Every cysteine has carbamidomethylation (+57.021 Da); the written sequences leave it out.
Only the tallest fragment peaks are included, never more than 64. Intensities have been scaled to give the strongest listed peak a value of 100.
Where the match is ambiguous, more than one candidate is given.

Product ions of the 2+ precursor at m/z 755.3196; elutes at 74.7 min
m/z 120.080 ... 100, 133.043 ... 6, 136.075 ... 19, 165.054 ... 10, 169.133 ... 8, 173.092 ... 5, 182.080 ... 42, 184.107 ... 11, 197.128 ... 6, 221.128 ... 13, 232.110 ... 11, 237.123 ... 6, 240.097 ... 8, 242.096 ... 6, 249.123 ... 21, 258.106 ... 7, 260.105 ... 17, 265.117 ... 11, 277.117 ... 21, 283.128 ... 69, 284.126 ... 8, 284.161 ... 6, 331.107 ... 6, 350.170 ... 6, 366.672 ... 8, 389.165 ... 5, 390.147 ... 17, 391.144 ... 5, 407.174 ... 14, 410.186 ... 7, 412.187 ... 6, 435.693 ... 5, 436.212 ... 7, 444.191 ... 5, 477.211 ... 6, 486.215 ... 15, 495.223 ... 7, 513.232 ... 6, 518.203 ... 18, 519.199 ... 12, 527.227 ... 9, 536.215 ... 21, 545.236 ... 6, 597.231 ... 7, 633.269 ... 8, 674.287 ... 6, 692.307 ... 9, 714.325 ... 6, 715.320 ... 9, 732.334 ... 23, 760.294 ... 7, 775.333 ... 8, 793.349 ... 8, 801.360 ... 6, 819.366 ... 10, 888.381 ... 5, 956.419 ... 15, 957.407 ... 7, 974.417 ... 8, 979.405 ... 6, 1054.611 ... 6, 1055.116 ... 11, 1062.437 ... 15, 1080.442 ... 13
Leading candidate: QMFEPVSCTFTY
Chance of being right: 0.99
Close rivals: -
Modifications: only the fixed ones
Molecular formula: C68H96N14O21S2
Mass error: -4.6 ppm
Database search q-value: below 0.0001
Species: Homo sapiens
Observed mass: 1508.625 Da
Specificity: one end was not made by the enzyme
Interpreted peaks:
182.080: y1
283.128: y2
974.417: y8
260.105: b2
407.174: b3
536.215: b4
633.269: b5
732.334: b6
819.366: b7
979.405: b8
1080.442: b9
265.117: y2-H2O
412.187: y3-H2O
513.232: y4-H2O
760.294: y6-H2O
956.419: y8-H2O
242.096: b2-H2O
389.165: b3-H2O
390.147: b3-NH3
518.203: b4-H2O
714.325: b6-H2O
801.360: b7-H2O
1062.437: b9-H2O
232.110: a2
169.133: int PV-CO
197.128: int PV
221.128: int TF-CO
249.123: int TF
277.117: int FE
284.161: int PVS
350.170: int TFT
444.191: int PVSC
545.236: int PVSCT
692.307: int PVSCTF
120.080: immonium F
133.043: immonium C(cam)
136.075: immonium Y

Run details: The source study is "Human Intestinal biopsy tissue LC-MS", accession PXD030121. Taxon: Homo sapiens. Recorded for this sample: material: colon biopsy tissue; clinical group: severe ulcerative colitis; treatment: none (no infliximab history). The peptides result from digestion with trypsin. Mass spectrometer Orbitrap Exploris 480, fragmentation HCD.